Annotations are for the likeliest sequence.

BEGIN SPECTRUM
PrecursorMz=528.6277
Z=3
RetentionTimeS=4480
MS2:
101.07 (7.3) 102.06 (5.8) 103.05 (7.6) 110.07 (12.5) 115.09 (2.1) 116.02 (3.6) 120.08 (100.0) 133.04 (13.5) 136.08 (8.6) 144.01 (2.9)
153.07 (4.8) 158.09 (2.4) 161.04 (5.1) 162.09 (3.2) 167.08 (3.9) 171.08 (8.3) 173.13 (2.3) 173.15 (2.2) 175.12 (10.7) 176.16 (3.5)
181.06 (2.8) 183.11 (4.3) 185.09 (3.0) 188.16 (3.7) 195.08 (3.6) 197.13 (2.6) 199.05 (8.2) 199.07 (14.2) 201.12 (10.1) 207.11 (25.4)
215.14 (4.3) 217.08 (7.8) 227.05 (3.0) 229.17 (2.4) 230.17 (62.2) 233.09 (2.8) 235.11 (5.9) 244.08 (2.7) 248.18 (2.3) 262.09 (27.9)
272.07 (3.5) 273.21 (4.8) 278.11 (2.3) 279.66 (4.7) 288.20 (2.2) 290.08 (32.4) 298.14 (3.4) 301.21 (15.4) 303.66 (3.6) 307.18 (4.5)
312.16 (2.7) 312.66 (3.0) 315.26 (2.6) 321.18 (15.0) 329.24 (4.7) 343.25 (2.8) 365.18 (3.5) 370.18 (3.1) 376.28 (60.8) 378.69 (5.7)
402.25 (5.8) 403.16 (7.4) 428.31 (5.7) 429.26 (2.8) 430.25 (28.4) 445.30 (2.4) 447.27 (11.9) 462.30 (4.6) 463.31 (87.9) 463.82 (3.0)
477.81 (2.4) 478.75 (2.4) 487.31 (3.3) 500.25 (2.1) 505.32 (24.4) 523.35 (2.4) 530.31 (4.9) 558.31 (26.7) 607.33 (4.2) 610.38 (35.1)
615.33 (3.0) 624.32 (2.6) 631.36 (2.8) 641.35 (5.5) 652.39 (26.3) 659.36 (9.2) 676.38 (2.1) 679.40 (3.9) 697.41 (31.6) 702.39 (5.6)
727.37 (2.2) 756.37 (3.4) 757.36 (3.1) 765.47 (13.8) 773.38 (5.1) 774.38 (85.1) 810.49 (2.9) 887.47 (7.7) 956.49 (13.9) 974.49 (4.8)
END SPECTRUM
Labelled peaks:
120.08,F immonium
463.31,y2
774.38,b5
230.17,cleaved tag
376.28,y1
610.38,y3
697.41,y4
430.25,b2
558.31,b3
207.11,int SF-CO
301.21,b1
199.07,int TD-H2O
956.49,b7-H2O
201.12,int LS
659.36,b4
217.08,int TD
887.47,b6
101.07,Q immonium
235.11,int SF
102.06,E immonium
402.25,a2
641.35,b4-H2O
530.31,a3
273.21,a1
974.49,b7
183.11,int LS-H2O
679.40,y4-H2O
756.37,b5-H2O
757.36,b5-NH3
810.49,y5
631.36,a4
445.30,y2-H2O
173.13,int LS-CO
Proposed peptide: [+229.1629]-AEQTDLSFSK[+229.1629] 0.99
Chemical formula: C64[13C]8H116N14[15N]2O23
Theoretical neutral mass: 1582.8608 Da
Mass error: +0.3 ppm
Explained intensity: 63%
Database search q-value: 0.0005
Taxon: Canis lupus

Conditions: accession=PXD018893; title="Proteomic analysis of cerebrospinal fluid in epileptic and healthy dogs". The sample was taken from Canis lupus familiaris. Sample conditions: material: cerebrospinal fluid. Cleavage enzyme: trypsin. For these measurements the instrument was Q Exactive Plus.